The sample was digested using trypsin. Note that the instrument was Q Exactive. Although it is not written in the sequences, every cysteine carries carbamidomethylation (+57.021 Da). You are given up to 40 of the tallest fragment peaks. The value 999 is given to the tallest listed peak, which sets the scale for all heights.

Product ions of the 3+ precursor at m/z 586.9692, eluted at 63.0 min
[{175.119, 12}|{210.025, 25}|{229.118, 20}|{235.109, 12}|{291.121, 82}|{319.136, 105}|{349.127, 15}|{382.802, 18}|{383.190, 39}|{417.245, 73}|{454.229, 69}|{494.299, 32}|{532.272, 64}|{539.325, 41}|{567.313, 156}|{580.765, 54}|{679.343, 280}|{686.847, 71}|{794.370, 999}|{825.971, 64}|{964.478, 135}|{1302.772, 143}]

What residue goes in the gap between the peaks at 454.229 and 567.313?
The distance between the peaks is 113.084, which fits the residue mass of leucine or isoleucine (L/I), 113.084.

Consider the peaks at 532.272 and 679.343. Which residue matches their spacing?
Subtraction gives 147.071, which matches the residue mass of phenylalanine (F) (147.068).

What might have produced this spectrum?
PLGDAILDGIDFDIER
Estimated probability: 99%

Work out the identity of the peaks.
y6 at 794.370; y5 at 679.343; b6 at 567.313; y8 at 964.478; y3 at 417.245; b5 at 454.229; y4 at 532.272; b4 at 383.190; internal LD at 229.118; y1 at 175.119

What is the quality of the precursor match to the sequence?
From the calculated m/z, 586.9685, an error of +1.2 ppm follows.

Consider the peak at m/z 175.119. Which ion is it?
m/z 175.119, ion y1, the last residue (R), charge 1+.